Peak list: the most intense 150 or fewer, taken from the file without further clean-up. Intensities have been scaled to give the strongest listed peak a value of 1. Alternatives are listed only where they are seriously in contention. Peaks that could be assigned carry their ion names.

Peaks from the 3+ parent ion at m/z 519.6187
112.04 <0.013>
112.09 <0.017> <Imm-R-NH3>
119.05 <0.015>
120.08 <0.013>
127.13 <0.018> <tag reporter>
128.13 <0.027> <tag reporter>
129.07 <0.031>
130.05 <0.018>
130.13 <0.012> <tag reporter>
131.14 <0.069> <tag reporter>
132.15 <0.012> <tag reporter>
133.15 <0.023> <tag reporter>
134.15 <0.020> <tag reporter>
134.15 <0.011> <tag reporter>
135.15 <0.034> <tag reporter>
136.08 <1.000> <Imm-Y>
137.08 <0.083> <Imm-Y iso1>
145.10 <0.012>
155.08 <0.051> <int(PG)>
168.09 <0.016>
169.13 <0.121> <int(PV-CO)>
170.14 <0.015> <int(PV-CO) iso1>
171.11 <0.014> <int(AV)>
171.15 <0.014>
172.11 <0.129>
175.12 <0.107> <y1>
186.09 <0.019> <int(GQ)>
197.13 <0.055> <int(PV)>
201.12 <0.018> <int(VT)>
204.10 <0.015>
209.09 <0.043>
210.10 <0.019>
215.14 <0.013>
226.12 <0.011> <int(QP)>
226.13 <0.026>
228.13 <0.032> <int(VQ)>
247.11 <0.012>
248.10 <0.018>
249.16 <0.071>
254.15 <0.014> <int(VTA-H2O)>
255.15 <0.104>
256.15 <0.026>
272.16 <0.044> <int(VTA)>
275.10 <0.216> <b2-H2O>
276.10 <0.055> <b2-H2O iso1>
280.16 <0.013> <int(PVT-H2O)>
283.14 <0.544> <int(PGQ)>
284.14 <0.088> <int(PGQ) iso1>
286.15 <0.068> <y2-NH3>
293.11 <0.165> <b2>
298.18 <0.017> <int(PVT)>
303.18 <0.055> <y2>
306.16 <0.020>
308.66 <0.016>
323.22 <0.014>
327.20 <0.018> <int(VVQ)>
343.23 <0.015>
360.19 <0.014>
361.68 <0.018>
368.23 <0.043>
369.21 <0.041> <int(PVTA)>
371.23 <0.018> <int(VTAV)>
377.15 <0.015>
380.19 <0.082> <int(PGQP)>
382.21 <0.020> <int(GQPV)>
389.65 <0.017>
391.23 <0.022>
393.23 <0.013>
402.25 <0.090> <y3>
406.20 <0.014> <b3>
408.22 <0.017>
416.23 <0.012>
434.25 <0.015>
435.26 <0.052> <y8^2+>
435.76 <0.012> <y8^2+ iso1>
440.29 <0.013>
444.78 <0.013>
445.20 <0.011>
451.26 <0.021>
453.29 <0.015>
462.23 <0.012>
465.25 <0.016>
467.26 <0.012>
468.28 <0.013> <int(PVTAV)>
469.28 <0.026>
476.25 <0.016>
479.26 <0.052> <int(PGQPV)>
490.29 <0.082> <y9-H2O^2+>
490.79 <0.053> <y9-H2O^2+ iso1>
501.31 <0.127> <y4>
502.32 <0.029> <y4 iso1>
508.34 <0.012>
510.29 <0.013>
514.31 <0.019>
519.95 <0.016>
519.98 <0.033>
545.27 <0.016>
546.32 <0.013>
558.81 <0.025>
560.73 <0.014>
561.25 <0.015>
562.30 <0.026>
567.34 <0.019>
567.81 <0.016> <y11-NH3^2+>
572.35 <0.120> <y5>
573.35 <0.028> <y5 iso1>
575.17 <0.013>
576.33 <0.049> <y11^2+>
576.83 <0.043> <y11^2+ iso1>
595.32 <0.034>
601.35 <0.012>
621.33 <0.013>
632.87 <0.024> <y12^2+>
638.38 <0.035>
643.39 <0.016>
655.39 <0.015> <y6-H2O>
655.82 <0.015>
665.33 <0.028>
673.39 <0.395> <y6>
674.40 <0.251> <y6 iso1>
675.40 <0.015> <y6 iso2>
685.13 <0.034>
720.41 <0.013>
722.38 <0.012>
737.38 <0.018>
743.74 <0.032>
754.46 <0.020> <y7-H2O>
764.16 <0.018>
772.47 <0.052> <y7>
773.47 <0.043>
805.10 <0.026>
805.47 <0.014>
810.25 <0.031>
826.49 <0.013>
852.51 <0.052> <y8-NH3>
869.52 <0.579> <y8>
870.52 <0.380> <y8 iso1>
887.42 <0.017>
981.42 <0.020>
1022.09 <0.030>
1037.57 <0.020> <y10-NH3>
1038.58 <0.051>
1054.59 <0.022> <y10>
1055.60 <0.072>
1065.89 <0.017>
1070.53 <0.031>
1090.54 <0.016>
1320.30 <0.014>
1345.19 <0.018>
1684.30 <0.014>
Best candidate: (+42.01)-SYIPGQPVTAVVQR 99%
Mods: acetylation on the N-terminus | Theoretical neutral mass: 1555.8358 Da | Share of listed intensity explained: 75% | Bond coverage: 11 of 13 | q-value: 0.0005 | From protein: Tax1-binding protein 3 (TAX1BP3, O14907) | Position in protein: 2-15 | Taxon: Homo sapiens | Residues whose order the peaks leave open: S1-Y2, G5-Q6

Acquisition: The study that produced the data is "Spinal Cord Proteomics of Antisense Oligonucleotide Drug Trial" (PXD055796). Species: Homo sapiens. Sample details: run type: fraction series; material: spinal cord tissue; extract: high-pH reversed-phase peptide fraction; fraction: 60. Proteolytic enzyme: trypsin. Acquisition details: instrument Orbitrap Astral, fragmentation HCD.